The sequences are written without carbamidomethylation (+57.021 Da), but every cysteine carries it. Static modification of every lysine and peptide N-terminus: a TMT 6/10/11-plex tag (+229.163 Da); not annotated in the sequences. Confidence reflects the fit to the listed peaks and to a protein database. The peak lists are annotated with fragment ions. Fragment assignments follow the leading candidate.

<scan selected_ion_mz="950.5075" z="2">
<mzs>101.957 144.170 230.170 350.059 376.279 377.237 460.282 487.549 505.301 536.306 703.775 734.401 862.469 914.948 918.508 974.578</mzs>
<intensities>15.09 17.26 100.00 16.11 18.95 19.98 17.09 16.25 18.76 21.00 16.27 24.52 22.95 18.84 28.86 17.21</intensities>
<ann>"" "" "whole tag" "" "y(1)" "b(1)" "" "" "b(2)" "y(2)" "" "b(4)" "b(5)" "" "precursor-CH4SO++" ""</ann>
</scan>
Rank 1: FQTQQLLEM(ox)CK (confidence 0.99)
Modifications: oxidation on M9 | Formula: C77[13C]8H140N18[15N]2O24S2 | Backbone bonds with an ion: 6 of 10 | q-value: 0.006 | Organism: Homo sapiens | Measured neutral mass: 1899.000 Da | Residues whose order the peaks leave open: T3-Q4, L6-M9

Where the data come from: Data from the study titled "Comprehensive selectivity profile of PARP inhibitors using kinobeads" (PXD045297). Source organism: Homo sapiens. Recorded for this sample: material: lysate mix of HEK293, K-562, HepG2 cells and placenta; method: kinobeads pull-down, TMT labelled. Digest: trypsin.